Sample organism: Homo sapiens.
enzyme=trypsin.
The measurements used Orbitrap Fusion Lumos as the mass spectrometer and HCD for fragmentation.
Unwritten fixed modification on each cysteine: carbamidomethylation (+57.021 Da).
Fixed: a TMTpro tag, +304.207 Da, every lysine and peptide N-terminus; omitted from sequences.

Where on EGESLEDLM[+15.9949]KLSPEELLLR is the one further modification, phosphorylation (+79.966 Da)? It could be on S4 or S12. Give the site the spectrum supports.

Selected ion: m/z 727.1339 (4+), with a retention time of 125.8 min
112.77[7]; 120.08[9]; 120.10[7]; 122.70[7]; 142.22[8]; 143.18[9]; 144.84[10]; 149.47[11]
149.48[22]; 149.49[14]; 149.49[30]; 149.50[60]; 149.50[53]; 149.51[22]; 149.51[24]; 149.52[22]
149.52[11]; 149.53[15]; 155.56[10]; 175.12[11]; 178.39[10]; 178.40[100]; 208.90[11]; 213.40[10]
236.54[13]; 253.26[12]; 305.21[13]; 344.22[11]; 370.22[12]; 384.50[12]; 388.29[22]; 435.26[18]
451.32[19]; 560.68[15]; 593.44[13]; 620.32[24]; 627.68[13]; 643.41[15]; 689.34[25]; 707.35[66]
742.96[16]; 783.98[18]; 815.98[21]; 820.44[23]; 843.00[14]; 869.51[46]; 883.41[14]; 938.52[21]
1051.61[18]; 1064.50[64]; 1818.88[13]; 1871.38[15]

Result: site S12, EGESLEDLM[+15.9949]KLS[+79.9663]PEELLLR. Evidence: b4 at 707.35, b5 at 820.44 and b7 at 1064.50. Fits S12. Does not fit S4.

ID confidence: almost certain, 99%
Marked peaks: y1 at 175.12 | y5 at 643.41 | y7 at 869.51 | y7(2+) at 435.26 | b3 at 620.32 | b4 at 707.35 | b5 at 820.44 | b7 at 1064.50 | y8-98 at 938.52 | y9-98 at 1051.61 | y11-98(2+) at 815.98 | b4-18 at 689.34 | whole tag at 305.21